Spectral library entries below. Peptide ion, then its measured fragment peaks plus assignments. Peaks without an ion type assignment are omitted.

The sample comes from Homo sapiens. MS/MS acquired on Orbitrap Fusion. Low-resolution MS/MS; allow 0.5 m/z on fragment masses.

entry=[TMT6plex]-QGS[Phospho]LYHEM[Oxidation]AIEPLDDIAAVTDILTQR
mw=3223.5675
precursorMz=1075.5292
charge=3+
587.42|14 [b8-H3PO4^2] 630.30|15 [y5] 636.38|11 [b8^2] 728.64|42 [b10^2] 744.05|51 [b11-H3PO4^2]
793.06|100 [b11^2] 846.42|43 [y7] 847.43|27 [y7 isotope] 906.62|12 [b14-H3PO4^2] 945.45|28 [y8]
946.49|18 [y8 isotope] 964.35|16 [b15-H3PO4^2] 1016.41|38 [y9] 1017.48|23 [y9 isotope] 1056.10|18 [b17-H3PO4^2]
1087.53|38 [y10] 1088.50|31 [y10 isotope] 1091.72|13 [b18-H3PO4^2] 1105.25|17 [b17^2] 1140.77|27 [b18^2 or b19-H3PO4^2]
1184.58|10 [y21^2] 1190.29|19 [b19^2] 1200.58|15 [y11] 1201.57|13 [y11 isotope] 1315.61|22 [y12]
1316.65|12 [y12 isotope] 1322.66|11 [y23^2] 1640.75|40 [y15] 1769.82|14 [y16]
Certainty: 0.99

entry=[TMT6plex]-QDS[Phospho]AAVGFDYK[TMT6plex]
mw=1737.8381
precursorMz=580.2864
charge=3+
269.99|3 [y2^2] 376.18|83 [y1] 377.11|4 [y1 isotope] 391.86|14 [b5^2] 401.17|27 [y4^2]
420.71|30 [b7-H3PO4^2 or y5-H2O^2] 429.70|61 [y5^2] 441.15|39 [b6^2] 469.56|79 [b7^2] 479.17|35 [y6^2]
494.36|6 [b8-H3PO4^2] 534.22|4 [b8-H2O^2] 539.23|100 [y2] 540.24|8 [y2 isotope] 600.77|27 [b9^2]
613.27|5 [b4-H3PO4] 633.35|3 [b10-H3PO4^2] 636.22|8 [y3-H2O] 654.26|85 [y3] 655.19|3 [y3 isotope]
682.30|44 [b10^2] 684.20|5 [b5-H3PO4] 711.09|4 [b4] 782.21|60 [b5] 783.18|21 [b5 isotope]
801.28|15 [y4] 840.29|10 [b7-H3PO4] 858.33|26 [y5] 859.14|5 [y5 isotope] 881.36|82 [b6]
882.33|10 [b6 isotope] 938.27|72 [b7] 939.34|9 [b7 isotope] 1200.44|11 [b9]
Certainty: 0.98

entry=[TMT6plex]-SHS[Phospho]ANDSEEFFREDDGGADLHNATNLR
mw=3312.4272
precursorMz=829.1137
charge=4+
175.10|8 [y1] 317.18|5 [b1] 354.63|7 [b5-H3PO4^2] 412.22|5 [b6-H3PO4^2] 413.25|41 [y7^2]
454.16|5 [b2] 461.13|5 [b6^2] 469.74|23 [y8^2] 503.26|11 [y4] 523.19|9 [b3-H3PO4]
574.28|23 [y5] 575.25|6 [y5 isotope] 584.82|8 [b9-H3PO4^2] 619.86|6 [y12^2] 688.32|56 [y6]
689.32|19 [y6 isotope] 804.81|100 [prec-H3PO4^4] 823.24|9 [b6-H3PO4] 824.24|5 [b6-H3PO4 isotope] 825.22|27 [y7]
826.42|7 [y7 isotope] 932.14|10 [b14-H3PO4^2] 938.38|7 [y8] 967.32|9 [y26-H3PO4^3] 989.60|22 [b15-H3PO4^2]
1053.42|5 [y9] 1081.94|5 [b18-H3PO4^2] 1095.50|7 [b17^2] 1130.73|15 [b18^2] 1139.59|86 [b19-H3PO4^2]
1188.65|14 [b19^2] 1196.16|24 [b20-H3PO4^2]
Certainty: 0.90

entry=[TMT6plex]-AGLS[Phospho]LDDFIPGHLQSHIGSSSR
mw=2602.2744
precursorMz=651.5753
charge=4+
174.96|10 [y1] 358.20|11 [b2] 493.11|21 [y5] 541.82|17 [y15^3] 604.93|58 [y11^2]
606.30|29 [y6] 633.70|32 [y12^2] 647.26|15 [prec-H2O^4] 682.01|100 [y13^2] 768.46|20 [b6-H3PO4 or y21^3]
883.40|35 [b7-H3PO4] 884.32|16 [b7-H3PO4 isotope] 1030.47|21 [b8-H3PO4] 1071.51|43 [y10]
Certainty: 0.99